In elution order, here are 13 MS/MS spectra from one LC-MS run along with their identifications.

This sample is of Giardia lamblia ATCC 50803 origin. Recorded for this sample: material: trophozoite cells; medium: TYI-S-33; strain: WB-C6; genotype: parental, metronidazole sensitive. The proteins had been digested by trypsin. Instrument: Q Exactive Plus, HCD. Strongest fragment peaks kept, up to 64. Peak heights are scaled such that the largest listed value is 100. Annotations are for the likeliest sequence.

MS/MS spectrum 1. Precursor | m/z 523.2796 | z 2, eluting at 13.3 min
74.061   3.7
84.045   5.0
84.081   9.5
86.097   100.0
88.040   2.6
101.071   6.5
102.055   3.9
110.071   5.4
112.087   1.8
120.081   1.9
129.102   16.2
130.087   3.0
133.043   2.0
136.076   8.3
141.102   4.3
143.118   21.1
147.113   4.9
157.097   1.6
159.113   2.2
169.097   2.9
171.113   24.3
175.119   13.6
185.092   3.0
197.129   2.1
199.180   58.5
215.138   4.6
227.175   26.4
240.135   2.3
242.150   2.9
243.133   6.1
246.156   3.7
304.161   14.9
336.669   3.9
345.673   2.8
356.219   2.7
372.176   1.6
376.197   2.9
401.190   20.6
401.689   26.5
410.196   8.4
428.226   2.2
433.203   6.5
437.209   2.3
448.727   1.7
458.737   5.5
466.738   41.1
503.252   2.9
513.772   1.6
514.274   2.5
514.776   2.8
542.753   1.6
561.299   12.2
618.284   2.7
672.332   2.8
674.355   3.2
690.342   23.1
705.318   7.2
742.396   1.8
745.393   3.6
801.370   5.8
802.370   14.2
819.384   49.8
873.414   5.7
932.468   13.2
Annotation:
84.05 → immonium E-H2O
84.08 → immonium K-NH3
86.10 → immonium L/I
102.06 → immonium E
112.09 → immonium R-NH3
175.12 → y1
199.18 → a2
215.14 → int. LE-CO
227.18 → b2
243.13 → int. LE
304.16 → y2
336.67 → y5-H2O++
345.67 → y5++
356.22 → b3
372.18 → int. LEE
401.19 → y6-H2O++
410.20 → y6++
433.20 → y3
466.74 → y7++
514.27 → p-H2O++
514.78 → p-H2O++ isotope
561.30 → y4
672.33 → y5-H2O
690.34 → y5
742.40 → b6
801.37 → y6-H2O
819.38 → y6
932.47 → y7
Sequence: ILEEKEER
Assignment confidence: 99%
Modified residues: none | Elemental formula: C44H76N12O17 | Calculated monoisotopic mass: 1044.5451 Da | Backbone bonds with an ion: 7 of 7 | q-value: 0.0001 | Species: Giardia intestinalis | Stretches of unproven order: none

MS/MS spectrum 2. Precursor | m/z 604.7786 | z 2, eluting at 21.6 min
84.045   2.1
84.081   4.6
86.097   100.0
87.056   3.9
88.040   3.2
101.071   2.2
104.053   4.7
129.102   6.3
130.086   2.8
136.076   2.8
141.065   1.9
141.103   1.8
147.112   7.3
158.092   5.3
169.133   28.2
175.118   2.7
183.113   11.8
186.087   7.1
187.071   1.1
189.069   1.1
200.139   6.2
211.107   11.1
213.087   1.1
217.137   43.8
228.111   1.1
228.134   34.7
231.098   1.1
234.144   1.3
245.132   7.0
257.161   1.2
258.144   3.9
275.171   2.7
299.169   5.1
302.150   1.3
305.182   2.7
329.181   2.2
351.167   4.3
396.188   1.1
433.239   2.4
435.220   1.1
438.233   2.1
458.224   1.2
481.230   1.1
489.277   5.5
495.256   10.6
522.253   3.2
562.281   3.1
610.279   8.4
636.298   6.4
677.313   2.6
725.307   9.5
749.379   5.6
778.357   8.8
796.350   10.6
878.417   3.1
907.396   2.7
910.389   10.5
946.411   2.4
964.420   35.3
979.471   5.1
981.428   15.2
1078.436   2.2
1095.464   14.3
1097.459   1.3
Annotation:
84.05 → immonium E-H2O
84.08 → immonium K-NH3
86.10 → immonium L/I
88.04 → immonium D
101.07 → immonium Q
104.05 → immonium M
129.10 → y1-H2O
130.09 → y1-NH3
147.11 → y1
187.07 → int. GE
189.07 → int. MG
200.14 → y2-H2O
213.09 → int. ET-H2O
217.14 → a2
231.10 → int. ET
245.13 → b2
302.15 → b3
305.18 → y3
433.24 → y4
562.28 → y5
677.31 → y6
778.36 → y7
907.40 → y8
946.41 → y9-H2O
964.42 → y9
1078.44 → y10-NH3
1095.46 → y10
Sequence: IMGETDEQSAK
Assignment confidence: 99%
Modified residues: none | Elemental formula: C48H81N13O21S | Calculated monoisotopic mass: 1207.5391 Da | Backbone bonds with an ion: 9 of 10 | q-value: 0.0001 | Stretches of unproven order: S9-A10

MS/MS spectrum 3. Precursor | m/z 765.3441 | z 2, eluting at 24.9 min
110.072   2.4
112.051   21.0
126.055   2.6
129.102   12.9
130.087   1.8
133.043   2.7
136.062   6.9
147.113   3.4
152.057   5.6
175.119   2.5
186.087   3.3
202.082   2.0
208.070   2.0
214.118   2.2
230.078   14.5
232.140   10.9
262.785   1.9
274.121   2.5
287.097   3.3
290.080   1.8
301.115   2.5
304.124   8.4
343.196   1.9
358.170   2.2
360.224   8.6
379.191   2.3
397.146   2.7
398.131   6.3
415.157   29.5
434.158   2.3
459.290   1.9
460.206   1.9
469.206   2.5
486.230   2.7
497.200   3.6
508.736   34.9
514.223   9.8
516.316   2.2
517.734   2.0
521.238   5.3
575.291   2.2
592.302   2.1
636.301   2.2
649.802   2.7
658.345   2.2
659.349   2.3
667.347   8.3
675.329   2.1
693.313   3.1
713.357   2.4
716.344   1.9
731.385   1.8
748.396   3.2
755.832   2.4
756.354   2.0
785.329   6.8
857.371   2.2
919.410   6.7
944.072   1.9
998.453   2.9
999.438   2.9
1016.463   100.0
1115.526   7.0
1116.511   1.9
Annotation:
175.12 → y1
186.09 → int. GQ
202.08 → a2
230.08 → b2
232.14 → y2
287.10 → b3
301.12 → int. DGQ
397.15 → b4-H2O
398.13 → b4-NH3
415.16 → b4
460.21 → y9++
486.23 → a5
497.20 → b5-NH3
508.74 → y10++
514.22 → b5
636.30 → y6
693.31 → y7
919.41 → y9
998.45 → y10-H2O
999.44 → y10-NH3
1016.46 → y10
1115.53 → y11
Sequence: NDGQVPPEGSTTDGR
Assignment confidence: 99%
Modified residues: none | Elemental formula: C60H96N20O27 | Calculated monoisotopic mass: 1528.6754 Da | Backbone bonds with an ion: 9 of 14 | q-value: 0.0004 | Species: Giardia intestinalis | Stretches of unproven order: N1-D2, P7-E8, S10-D13

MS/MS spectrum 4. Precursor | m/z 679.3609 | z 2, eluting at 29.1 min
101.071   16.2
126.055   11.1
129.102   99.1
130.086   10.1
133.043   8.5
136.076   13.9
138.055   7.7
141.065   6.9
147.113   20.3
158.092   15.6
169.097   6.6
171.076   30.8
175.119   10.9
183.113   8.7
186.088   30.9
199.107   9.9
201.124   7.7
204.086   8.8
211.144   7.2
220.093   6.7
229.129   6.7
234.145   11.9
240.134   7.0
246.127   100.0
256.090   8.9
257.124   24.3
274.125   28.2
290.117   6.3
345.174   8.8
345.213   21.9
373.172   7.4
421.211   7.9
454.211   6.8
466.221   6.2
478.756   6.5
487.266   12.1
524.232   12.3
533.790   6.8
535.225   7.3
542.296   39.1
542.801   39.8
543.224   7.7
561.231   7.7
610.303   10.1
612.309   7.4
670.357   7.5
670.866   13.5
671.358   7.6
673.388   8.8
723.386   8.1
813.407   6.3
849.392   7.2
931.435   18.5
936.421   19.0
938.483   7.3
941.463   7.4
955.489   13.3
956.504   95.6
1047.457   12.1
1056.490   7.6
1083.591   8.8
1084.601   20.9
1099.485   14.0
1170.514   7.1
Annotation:
129.10 → y1-H2O
130.09 → y1-NH3
133.04 → a1
147.11 → y1
169.10 → int. PA
199.11 → int. TP
246.13 → a2
274.13 → b2
345.21 → y3
478.76 → y9++
542.30 → y5-H2O
542.80 → y10++
670.36 → p-H2O++
673.39 → y6
956.50 → y9
1084.60 → y10
Sequence: C(cam)IKPADINTPTK
Assignment confidence: 90%
Modified residues: carbamidomethylation on C1 | Elemental formula: C58H100N16O19S | Calculated monoisotopic mass: 1356.7071 Da | Backbone bonds with an ion: 5 of 11 | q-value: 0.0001 | Species: Giardia intestinalis | Stretches of unproven order: C1-I2, P4-D6, I7-T9, P10-T11

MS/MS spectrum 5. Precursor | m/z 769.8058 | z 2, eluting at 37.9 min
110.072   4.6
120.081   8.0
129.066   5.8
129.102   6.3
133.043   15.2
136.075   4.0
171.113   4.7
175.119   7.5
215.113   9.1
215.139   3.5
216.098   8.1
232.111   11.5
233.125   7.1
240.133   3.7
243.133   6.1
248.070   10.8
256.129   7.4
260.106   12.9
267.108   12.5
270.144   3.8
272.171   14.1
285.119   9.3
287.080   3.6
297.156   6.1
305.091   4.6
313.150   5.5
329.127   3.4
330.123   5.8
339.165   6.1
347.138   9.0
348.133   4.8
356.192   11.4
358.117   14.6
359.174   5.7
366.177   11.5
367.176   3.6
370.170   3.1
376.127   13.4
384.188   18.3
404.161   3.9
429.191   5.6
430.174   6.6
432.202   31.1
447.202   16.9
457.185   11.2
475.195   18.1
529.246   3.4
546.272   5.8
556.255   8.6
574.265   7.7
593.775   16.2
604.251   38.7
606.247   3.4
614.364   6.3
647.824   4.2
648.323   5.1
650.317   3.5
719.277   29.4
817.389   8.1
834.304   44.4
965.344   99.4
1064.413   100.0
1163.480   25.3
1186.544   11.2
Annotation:
129.07 → b2
133.04 → immonium C(cam)
175.12 → y1
216.10 → b3
232.11 → int. C(cam)V-CO
248.07 → int. SC(cam)
260.11 → int. C(cam)V
272.17 → y2
287.08 → int. GSC(cam)-H2O
305.09 → int. GSC(cam)
329.13 → int. SC(cam)V-H2O
347.14 → int. SC(cam)V
348.13 → a4
358.12 → b4-H2O
359.17 → int. C(cam)VV
376.13 → b4
404.16 → int. GSC(cam)V
432.20 → y3
447.20 → a5
457.19 → b5-H2O
475.20 → b5
546.27 → a6
556.26 → b6-H2O
574.27 → b6
604.25 → y5
719.28 → y6
834.30 → y7
965.34 → y8
1064.41 → y9
1163.48 → y10
Sequence: AGSC(cam)VVMDDGDC(cam)PR
Assignment confidence: 99%
Modified residues: carbamidomethylation on C4 and carbamidomethylation on C12 | Elemental formula: C58H95N19O24S3 | Calculated monoisotopic mass: 1537.5959 Da | Backbone bonds with an ion: 11 of 13 | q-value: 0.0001 | Species: Giardia intestinalis | Stretches of unproven order: A1-G2, G10-D11

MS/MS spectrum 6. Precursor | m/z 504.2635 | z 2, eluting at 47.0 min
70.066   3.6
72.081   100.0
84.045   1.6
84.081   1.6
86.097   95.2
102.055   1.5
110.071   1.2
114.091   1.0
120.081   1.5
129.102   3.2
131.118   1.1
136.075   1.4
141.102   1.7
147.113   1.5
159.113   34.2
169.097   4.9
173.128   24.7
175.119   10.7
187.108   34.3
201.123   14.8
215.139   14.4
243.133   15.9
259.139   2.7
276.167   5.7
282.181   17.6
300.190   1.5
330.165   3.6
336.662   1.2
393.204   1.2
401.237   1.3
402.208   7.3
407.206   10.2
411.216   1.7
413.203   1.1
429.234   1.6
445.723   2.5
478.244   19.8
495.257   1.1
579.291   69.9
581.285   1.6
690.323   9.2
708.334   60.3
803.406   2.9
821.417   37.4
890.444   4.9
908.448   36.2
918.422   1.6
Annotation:
72.08 → immonium V
84.05 → immonium E-H2O
86.10 → immonium L/I
102.06 → immonium E
159.11 → a2
169.10 → b2-H2O
173.13 → int. SL-CO
175.12 → y1
187.11 → b2
201.12 → int. SL
215.14 → int. LE-CO
243.13 → int. LE
259.14 → y2-NH3
276.17 → y2
282.18 → b3-H2O
300.19 → b3
330.17 → int. SLE
401.24 → a4
402.21 → y7-H2O++
407.21 → y3
411.22 → y7++
429.23 → b4
445.72 → y8-H2O++
478.24 → y4
495.26 → p-H2O++
579.29 → y5
690.32 → y6-H2O
708.33 → y6
803.41 → y7-H2O
821.42 → y7
890.44 → y8-H2O
908.45 → y8
Sequence: VSLETAMTR
Assignment confidence: 99%
Modified residues: none | Elemental formula: C41H74N12O15S | Calculated monoisotopic mass: 1006.5117 Da | Backbone bonds with an ion: 8 of 8 | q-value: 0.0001 | Species: Giardia intestinalis | Stretches of unproven order: none

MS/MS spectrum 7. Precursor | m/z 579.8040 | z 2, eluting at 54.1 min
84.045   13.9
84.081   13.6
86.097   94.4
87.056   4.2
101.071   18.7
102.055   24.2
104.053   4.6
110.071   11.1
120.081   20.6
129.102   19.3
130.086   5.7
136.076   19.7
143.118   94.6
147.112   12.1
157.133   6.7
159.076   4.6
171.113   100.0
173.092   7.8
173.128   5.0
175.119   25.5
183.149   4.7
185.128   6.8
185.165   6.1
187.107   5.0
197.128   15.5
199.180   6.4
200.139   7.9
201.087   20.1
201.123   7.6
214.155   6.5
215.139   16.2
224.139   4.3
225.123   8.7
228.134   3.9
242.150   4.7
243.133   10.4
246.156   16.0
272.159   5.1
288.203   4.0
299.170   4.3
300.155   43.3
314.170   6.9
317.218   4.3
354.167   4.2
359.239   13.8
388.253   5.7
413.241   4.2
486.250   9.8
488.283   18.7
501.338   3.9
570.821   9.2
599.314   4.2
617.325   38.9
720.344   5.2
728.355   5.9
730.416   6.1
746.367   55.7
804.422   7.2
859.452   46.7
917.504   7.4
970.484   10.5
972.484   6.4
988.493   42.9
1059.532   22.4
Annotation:
84.05 → immonium E-H2O
86.10 → immonium L/I
102.06 → immonium E
143.12 → a2
157.13 → int. LA-CO
171.11 → b2
173.09 → int. AE-CO
175.12 → y1
185.13 → int. LA
201.09 → int. AE
215.14 → int. EL-CO
225.12 → int. EL-H2O
243.13 → int. EL
246.16 → y2
272.16 → a3
300.16 → b3
314.17 → int. AEL
359.24 → y3
413.24 → b4
488.28 → y4
599.31 → y5-H2O
617.33 → y5
728.36 → y6-H2O
746.37 → y6
859.45 → y7
970.48 → y8-H2O
988.49 → y8
1059.53 → y9
Sequence: VAELEEELAR
Assignment confidence: 99%
Modified residues: none | Elemental formula: C49H83N13O19 | Calculated monoisotopic mass: 1157.5928 Da | Backbone bonds with an ion: 9 of 9 | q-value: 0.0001 | Species: Giardia intestinalis | Stretches of unproven order: none

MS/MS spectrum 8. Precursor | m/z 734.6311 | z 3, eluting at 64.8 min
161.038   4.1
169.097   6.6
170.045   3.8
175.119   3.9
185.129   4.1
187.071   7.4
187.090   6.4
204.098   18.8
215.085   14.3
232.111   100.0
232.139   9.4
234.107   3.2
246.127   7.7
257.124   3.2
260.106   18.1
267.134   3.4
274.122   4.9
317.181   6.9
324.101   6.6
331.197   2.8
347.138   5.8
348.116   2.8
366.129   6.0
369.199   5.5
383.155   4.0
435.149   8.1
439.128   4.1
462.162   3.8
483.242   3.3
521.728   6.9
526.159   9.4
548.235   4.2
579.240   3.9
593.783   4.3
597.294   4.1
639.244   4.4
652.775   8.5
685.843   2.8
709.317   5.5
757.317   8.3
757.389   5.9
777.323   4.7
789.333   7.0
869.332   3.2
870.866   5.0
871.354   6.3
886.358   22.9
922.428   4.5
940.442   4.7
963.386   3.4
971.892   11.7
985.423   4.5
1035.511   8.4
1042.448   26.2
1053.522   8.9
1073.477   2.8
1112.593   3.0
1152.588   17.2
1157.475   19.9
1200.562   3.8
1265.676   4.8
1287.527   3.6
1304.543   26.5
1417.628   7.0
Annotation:
175.12 → y1
232.11 → a2
232.14 → y2
246.13 → int. C(cam)I-CO
260.11 → b2
274.12 → int. C(cam)I
324.10 → int. YC(cam)
347.14 → b3
348.12 → int. SDY-H2O
366.13 → int. SDY
369.20 → y3
439.13 → int. DYC(cam)
462.16 → b4
483.24 → y4
521.73 → y9++
526.16 → int. SDYC(cam)
579.24 → y10++
652.78 → y11++
709.32 → y12++
757.32 → y6
789.33 → y13++
869.33 → y7-NH3
870.87 → y14++
886.36 → y7
963.39 → y16-NH3++
971.89 → y16++
985.42 → y8
1042.45 → y9
1157.48 → y10
1287.53 → y11-NH3
1304.54 → y11
1417.63 → y12
Sequence: C(cam)VSDYC(cam)IFDGVEC(cam)NNHGR
Assignment confidence: 99%
Modified residues: carbamidomethylation on C1, carbamidomethylation on C6 and carbamidomethylation on C13 | Elemental formula: C89H132N28O32S3 | Calculated monoisotopic mass: 2200.8725 Da | Backbone bonds with an ion: 15 of 17 | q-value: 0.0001 | Species: Giardia intestinalis | Stretches of unproven order: C1-V2, C13-N14

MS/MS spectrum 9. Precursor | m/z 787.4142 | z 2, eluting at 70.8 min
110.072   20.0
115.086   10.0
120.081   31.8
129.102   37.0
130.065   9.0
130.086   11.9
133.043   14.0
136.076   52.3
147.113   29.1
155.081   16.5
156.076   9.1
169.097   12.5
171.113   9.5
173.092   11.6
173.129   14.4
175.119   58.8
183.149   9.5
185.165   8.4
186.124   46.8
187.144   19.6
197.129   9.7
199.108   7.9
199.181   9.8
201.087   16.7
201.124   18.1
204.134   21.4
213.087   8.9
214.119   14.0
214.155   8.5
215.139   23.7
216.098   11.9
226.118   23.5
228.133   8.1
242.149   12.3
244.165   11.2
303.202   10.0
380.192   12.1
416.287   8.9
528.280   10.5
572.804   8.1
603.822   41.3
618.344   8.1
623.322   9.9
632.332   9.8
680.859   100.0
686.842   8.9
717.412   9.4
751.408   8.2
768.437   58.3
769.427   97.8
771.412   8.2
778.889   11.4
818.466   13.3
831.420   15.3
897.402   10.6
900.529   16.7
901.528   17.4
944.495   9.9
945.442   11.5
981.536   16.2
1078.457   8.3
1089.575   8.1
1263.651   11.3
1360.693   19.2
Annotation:
129.10 → y1-H2O
130.09 → y1-NH3
136.08 → immonium Y
147.11 → y1
186.12 → a2
204.13 → y2
214.12 → b2
226.12 → int. PGA
303.20 → y3
380.19 → int. PGPGA
416.29 → y4
603.82 → y12++
618.34 → y6
623.32 → y13-H2O++
632.33 → y13++
680.86 → y14++
717.41 → y7
818.47 → y8
1263.65 → y13
Sequence: NVPGPGAYTVSDIVGK
Assignment confidence: 99%
Modified residues: none | Elemental formula: C70H112N18O23 | Calculated monoisotopic mass: 1572.8148 Da | Backbone bonds with an ion: 10 of 15 | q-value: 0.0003 | Species: Giardia intestinalis | Stretches of unproven order: N1-V2, P5-Y8, S11-D12

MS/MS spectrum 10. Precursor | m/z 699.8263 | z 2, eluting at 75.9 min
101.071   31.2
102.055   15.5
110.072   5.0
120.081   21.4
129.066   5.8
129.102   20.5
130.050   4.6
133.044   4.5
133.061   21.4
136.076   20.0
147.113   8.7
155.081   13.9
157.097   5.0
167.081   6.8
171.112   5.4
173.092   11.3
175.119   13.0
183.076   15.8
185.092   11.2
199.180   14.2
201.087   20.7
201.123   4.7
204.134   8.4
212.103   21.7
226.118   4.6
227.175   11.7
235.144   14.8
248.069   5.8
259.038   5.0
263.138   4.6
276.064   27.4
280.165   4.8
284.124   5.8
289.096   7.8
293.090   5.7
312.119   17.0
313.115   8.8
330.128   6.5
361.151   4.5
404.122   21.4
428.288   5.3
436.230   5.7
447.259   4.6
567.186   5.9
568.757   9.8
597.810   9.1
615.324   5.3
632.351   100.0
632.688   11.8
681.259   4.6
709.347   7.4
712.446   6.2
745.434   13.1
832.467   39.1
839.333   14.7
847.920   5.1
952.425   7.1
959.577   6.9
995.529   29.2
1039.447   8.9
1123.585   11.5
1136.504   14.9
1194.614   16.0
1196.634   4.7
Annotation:
101.07 → immonium Q
120.08 → immonium F
133.04 → immonium C(cam)
136.08 → immonium Y
175.12 → y1
248.07 → a2
276.06 → b2
404.12 → b3
436.23 → y3
567.19 → b4
615.32 → y5-NH3
632.35 → y5
745.43 → y6
832.47 → y7
995.53 → y8
1123.59 → y9
Sequence: DC(cam)QYSIPVFNR
Assignment confidence: 99%
Modified residues: carbamidomethylation on C2 | Elemental formula: C61H91N17O19S | Calculated monoisotopic mass: 1397.6398 Da | Backbone bonds with an ion: 7 of 10 | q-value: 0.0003 | Stretches of unproven order: D1-C2, P7-V8, F9-N10

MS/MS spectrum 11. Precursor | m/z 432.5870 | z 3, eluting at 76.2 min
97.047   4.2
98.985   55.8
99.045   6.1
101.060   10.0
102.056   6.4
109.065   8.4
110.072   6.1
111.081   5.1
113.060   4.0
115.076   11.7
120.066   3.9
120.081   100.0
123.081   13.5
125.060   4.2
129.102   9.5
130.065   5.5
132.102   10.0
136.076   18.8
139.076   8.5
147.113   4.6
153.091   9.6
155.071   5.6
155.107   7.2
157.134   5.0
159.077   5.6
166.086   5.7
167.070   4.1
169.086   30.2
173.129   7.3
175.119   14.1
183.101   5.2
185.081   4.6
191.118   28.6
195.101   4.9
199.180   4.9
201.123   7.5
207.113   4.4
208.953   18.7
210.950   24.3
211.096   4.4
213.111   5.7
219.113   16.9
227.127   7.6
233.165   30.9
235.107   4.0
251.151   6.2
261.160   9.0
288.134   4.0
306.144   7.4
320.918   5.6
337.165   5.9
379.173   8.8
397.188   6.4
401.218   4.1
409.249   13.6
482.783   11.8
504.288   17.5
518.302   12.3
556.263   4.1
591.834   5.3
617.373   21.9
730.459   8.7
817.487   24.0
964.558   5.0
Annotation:
120.08 → immonium F
175.12 → y1
233.17 → a2
261.16 → b2
288.13 → int. AFS-H2O
306.14 → int. AFS
409.25 → y7++
482.78 → y8++
504.29 → y4
518.30 → y9++
591.83 → y10++
617.37 → y5
730.46 → y6
817.49 → y7
964.56 → y8
Sequence: LFAFSLLSNKR
Assignment confidence: 99%
Modified residues: none | Elemental formula: C61H98N16O15 | Calculated monoisotopic mass: 1294.7398 Da | Backbone bonds with an ion: 8 of 10 | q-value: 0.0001 | Species: Giardia intestinalis | Stretches of unproven order: S8-K10

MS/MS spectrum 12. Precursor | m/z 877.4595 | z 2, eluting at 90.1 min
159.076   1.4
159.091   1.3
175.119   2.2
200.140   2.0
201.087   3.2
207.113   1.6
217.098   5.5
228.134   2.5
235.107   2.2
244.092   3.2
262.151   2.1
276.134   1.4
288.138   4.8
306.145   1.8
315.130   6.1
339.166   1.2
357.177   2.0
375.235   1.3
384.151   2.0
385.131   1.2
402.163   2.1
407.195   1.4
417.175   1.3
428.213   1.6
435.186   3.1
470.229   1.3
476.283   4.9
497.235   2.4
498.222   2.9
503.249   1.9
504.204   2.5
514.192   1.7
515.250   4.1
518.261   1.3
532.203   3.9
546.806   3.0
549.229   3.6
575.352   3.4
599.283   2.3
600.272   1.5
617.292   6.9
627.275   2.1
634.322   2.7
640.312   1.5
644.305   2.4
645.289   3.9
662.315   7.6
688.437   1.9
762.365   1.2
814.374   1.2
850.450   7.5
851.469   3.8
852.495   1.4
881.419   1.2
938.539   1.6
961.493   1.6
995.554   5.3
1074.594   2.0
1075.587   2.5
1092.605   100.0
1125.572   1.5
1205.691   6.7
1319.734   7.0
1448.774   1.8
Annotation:
159.08 → int. SA
175.12 → y1
200.14 → int. NL-CO
201.09 → int. AE
207.11 → a2
217.10 → b2-H2O
228.13 → int. NL
235.11 → b2
244.09 → int. EN
262.15 → y2
288.14 → b3-H2O
306.15 → b3
315.13 → int. AEN
339.17 → int. ENL-H2O
357.18 → int. ENL
375.24 → y3
402.16 → int. SAEN
407.20 → a4
417.18 → b4-H2O
428.21 → int. AENL
435.19 → b4
476.28 → y4
518.26 → int. PGSYI
532.20 → b5-NH3
546.81 → y10++
549.23 → b5
575.35 → y5
634.32 → a6
644.31 → b6-H2O
645.29 → b6-NH3
662.32 → b6
688.44 → y6
938.54 → y8
995.55 → y9
1074.59 → y10-H2O
1075.59 → y10-NH3
1092.61 → y10
1205.69 → y11
1319.73 → y12
1448.77 → y13
Sequence: FSAENLPGSYIVTLSR
Assignment confidence: 99%
Modified residues: none | Elemental formula: C79H124N20O25 | Calculated monoisotopic mass: 1752.9046 Da | Backbone bonds with an ion: 13 of 15 | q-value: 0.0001 | Species: Giardia intestinalis | Stretches of unproven order: F1-S2, S9-Y10

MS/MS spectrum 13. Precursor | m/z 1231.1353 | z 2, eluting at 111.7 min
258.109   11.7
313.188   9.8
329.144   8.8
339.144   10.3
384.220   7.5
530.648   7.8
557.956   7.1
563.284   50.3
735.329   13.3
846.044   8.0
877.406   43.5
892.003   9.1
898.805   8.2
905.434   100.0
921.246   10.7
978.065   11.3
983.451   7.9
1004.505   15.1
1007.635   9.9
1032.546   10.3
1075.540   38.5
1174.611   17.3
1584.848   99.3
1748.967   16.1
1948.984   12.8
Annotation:
258.11 → int. QE
313.19 → b3
329.14 → int. QEA
563.28 → y5
735.33 → y7
877.41 → b8
905.43 → y9
1004.51 → y10
1075.54 → y11
1174.61 → y12
1584.85 → y16
1948.98 → y19
Sequence: ALQEASNYPLSIVAVGLGDGPFDK
Assignment confidence: 90%
Modified residues: none | Elemental formula: C111H173N27O36 | Calculated monoisotopic mass: 2460.2537 Da | Backbone bonds with an ion: 9 of 23 | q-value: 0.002 | Stretches of unproven order: A1-Q3, E4-A5, S6-Y8, P9-I12, G16-L17, G18-D19, G20-K24